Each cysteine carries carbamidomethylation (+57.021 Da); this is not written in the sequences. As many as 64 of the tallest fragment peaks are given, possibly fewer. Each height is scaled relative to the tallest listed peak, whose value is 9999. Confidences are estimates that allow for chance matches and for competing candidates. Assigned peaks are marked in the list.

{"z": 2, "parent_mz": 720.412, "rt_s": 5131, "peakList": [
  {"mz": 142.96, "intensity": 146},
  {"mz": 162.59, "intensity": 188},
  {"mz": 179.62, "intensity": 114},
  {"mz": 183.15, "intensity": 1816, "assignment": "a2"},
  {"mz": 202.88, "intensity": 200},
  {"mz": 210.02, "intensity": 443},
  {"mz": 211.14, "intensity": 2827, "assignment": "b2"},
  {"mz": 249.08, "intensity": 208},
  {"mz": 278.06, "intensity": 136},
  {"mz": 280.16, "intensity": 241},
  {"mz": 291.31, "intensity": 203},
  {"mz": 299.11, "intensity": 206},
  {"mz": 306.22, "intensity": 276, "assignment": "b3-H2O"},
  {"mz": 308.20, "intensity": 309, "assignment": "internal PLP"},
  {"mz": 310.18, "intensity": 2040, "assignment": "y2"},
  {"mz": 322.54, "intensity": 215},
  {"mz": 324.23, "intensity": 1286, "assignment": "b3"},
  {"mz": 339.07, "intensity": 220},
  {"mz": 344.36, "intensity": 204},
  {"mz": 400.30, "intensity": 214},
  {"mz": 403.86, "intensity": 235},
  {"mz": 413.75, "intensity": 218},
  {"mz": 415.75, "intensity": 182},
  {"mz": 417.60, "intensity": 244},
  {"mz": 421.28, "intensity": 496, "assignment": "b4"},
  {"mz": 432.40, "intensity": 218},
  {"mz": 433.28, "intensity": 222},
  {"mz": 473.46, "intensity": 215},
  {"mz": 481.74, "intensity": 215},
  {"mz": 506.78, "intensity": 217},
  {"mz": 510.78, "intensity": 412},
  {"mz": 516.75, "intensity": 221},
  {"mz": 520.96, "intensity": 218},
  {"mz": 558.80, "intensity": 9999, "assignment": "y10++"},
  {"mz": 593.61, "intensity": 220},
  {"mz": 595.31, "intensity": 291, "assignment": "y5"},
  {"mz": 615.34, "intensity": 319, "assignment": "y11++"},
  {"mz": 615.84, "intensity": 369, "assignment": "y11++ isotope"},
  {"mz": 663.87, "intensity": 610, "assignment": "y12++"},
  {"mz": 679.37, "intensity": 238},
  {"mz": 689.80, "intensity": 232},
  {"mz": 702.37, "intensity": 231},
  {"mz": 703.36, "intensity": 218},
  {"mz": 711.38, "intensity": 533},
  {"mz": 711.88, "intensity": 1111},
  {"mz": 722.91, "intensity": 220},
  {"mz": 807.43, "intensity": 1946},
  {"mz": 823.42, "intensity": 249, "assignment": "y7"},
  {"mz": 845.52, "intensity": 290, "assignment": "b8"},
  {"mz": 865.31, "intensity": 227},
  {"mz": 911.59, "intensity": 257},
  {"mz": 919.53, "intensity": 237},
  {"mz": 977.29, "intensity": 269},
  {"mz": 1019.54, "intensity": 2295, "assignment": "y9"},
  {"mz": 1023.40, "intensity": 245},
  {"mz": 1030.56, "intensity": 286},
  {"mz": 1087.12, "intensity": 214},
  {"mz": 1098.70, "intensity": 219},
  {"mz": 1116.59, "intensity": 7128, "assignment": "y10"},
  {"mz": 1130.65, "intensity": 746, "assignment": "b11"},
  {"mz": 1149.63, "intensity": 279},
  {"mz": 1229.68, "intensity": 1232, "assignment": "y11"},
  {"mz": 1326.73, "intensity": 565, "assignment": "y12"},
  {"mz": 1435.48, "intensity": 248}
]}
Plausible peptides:
* IPLPPVVELGDYK, probability 99%
Modified residues: none
Formula: C69H110N14O19
Share of listed intensity explained: 72%
Cleavages seen: 7 of 12
From protein: Trigger factor (tig, Q3ZX83)
Protein positions: 107-119
Precursor neutral mass: 1438.809 Da
Order not shown by the fragments: P5-V6, V7-E8, L9-D11, Y12-K13

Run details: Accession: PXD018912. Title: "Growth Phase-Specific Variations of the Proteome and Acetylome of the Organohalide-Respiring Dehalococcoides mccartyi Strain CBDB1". The sample analysed here came from Dehalococcoides mccartyi CBDB1. Protease used: trypsin.